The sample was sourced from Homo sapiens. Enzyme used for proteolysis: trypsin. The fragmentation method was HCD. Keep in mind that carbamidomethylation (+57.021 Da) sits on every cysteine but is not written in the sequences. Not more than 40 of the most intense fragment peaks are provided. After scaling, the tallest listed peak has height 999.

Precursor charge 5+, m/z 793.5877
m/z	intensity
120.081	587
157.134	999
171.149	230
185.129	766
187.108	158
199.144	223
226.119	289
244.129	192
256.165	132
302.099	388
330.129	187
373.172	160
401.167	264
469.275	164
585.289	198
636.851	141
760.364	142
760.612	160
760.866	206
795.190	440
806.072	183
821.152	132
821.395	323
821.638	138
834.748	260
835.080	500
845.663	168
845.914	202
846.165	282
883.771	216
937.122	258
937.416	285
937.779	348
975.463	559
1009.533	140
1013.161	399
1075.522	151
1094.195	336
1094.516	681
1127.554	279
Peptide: ALADDVVGSVLDCFSFQETDKAWHGGCLALAELGRR
How sure: high, 90%
Elemental formula: C172H267N49O55S2
Intensity explained: 59%
Backbone bonds with an ion: 10 of 35
Organism: Homo sapiens
Order not fixed by the main ion series: A1-L2, D4-V6, G8-V10, S15-H24, G25-R36
Annotated peaks: 636.85 y12^2+, 834.75 y22^3+, 883.77 y23^3+ +F, 937.12 y24^3+ +C, 975.46 y25^3+ +D, 1013.16 y26^3+ +L, 1094.20 y29^3+ +GSV, 185.13 b2 +AL, 256.17 b3 +A, 585.29 b6 +DDV, 157.13 a2, 171.15 internal-VV-CO, 187.11 internal-SV, 199.14 internal-VV, 244.13 internal-DK, 302.10 internal-ADD, 330.13 internal-DDV, 401.17 internal-ADDV, 120.08 immonium F, 835.08 y22^3+ 13C